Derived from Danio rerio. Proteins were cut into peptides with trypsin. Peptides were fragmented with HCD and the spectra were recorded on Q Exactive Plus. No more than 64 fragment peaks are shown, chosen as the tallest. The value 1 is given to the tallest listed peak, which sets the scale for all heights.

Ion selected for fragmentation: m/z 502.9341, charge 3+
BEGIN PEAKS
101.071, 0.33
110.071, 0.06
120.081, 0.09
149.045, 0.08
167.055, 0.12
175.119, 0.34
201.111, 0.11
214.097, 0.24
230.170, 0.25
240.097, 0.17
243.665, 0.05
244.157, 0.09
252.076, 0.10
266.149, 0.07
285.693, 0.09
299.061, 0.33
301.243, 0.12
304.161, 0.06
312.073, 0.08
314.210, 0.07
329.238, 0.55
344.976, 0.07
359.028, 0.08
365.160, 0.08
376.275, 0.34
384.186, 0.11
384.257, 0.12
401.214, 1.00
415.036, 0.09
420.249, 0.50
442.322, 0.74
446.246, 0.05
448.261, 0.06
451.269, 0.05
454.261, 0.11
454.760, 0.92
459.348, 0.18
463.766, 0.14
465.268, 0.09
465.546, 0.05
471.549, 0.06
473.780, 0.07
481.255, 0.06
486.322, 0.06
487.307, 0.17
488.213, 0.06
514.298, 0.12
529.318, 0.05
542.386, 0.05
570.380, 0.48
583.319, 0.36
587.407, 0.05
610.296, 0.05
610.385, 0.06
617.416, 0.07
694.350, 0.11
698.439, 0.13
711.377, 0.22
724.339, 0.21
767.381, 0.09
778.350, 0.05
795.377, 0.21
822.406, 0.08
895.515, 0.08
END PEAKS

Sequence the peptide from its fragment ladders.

Since the precursor at m/z 502.9341 has charge 3+, its neutral mass is 1505.780 Da.

y ladder from the C-terminus, baseline water + proton = 19.018:
y1 175.119: +156.101 = R
y2 304.161: +129.042 = E
y3 401.214: +97.053 = P
y4 514.298: +113.084 = L/I
Difference between MH+ and the last y ion: 992.49 = a gap of unknown composition

b series, N-terminal end first, starting from the mass of a proton (1.007):
b1 329.238: +328.231 = V with the terminal +229.16
b2 442.322: +113.084 = L/I
b3 570.380: +128.058 = Q
b4 698.439: +128.059 = Q

Joining the ladders at b 698.439 and y 514.298: 295.06 = a gap of unknown composition

Together the steps give [+229.1629]-VLQQ[gap 295.06]LPER, with each open stretch written as its mass. Each L may be isoleucine.

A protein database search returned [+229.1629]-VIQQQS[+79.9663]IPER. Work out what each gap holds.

295.06 Da is QS[+79.9663], whose residues add up to 295.057.
The whole peptide comes to 1505.781 Da, against 1505.780 measured.

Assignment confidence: very strong, 99%
Labelled peaks: y1 = 175.12, y2 = 304.16, y3 = 401.21, y3++ = 201.11, y4 = 514.30, b1 = 329.24, b2 = 442.32, b3 = 570.38, b4 = 698.44, y3-NH3 = 384.19, y5-H3PO4 = 583.32, y6-H3PO4 = 711.38, b6-H3PO4 = 895.52, a1 = 301.24, a3 = 542.39, immonium Q = 101.07, tag ion = 230.17